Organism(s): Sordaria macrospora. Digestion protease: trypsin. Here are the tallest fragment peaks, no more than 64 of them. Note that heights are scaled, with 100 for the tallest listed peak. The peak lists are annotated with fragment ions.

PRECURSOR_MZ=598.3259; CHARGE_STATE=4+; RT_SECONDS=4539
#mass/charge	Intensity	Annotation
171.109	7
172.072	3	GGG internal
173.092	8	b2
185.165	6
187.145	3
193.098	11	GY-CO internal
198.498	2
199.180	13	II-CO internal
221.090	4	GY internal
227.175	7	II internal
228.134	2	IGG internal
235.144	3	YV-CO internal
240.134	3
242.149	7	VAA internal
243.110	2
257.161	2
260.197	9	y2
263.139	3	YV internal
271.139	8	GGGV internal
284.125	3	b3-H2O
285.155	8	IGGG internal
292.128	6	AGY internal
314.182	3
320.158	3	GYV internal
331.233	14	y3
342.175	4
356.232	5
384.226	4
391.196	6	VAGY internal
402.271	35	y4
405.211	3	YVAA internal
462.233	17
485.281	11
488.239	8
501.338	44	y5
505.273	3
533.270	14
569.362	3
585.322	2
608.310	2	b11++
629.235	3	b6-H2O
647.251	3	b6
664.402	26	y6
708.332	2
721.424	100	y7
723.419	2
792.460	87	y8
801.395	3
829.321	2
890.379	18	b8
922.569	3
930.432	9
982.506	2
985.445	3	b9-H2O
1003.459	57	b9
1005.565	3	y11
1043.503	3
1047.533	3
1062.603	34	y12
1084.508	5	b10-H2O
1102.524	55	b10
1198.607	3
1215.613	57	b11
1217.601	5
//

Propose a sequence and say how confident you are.
ATESEEKDLVIIGGGVAGYVAAIK (confidence 0.99)

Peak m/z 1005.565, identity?
The signal at m/z 1005.565 is annotated y11: the last 11 residues (GGVAGYVAAIK), charge 1+.